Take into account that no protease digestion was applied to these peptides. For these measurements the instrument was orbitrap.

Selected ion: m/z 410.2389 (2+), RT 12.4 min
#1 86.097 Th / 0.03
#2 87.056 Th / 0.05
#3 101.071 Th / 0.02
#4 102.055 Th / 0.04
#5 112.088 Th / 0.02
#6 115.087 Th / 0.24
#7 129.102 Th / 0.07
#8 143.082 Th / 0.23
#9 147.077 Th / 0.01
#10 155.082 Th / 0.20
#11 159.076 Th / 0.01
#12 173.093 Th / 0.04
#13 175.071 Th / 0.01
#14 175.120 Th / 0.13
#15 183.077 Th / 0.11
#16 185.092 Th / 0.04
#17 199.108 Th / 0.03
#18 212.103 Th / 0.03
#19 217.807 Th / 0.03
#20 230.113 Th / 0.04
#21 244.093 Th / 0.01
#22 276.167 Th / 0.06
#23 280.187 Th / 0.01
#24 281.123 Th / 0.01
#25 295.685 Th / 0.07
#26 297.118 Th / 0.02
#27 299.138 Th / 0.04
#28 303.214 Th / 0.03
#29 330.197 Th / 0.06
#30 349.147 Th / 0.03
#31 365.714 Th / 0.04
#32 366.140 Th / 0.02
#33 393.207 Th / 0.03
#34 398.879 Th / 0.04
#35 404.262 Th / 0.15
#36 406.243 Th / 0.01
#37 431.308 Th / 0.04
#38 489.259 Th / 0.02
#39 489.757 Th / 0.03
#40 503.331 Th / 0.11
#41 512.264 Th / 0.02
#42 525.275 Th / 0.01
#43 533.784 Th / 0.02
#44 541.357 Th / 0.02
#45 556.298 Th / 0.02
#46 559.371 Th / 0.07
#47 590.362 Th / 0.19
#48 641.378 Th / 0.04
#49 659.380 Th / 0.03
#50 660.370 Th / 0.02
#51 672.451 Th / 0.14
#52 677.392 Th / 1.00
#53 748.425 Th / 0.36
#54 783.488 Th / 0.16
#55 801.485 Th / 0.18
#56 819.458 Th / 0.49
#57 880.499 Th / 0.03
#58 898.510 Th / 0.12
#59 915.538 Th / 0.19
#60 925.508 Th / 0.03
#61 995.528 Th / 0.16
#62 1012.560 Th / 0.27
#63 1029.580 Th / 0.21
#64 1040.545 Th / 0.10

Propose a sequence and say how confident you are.
AASSVKTR [99%]

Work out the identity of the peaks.
175.12 y1 +R
276.17 y2 +T
404.26 y3 +K
503.33 y4 +V
590.36 y5 +S
295.69 y5 2+
677.39 y6 +S
748.43 y7 +A
143.08 b2 +AA
230.11 b3 +S
659.38 y6-H2O
660.37 y6-NH3
330.20 y6-H2O 2+
365.71 y7-H2O 2+
212.10 b3-H2O
299.14 b4-H2O
115.09 a2
147.08 int. SS-CO
159.08 int. AS
175.07 int. SS
112.09 R-NH3 immonium
Another precursor seems to contribute: EANNELQKKR (3+, m/z 410.56): y2 303.21, y3 431.31, y4 559.37, y5 672.45, y7 915.54, y8 1029.58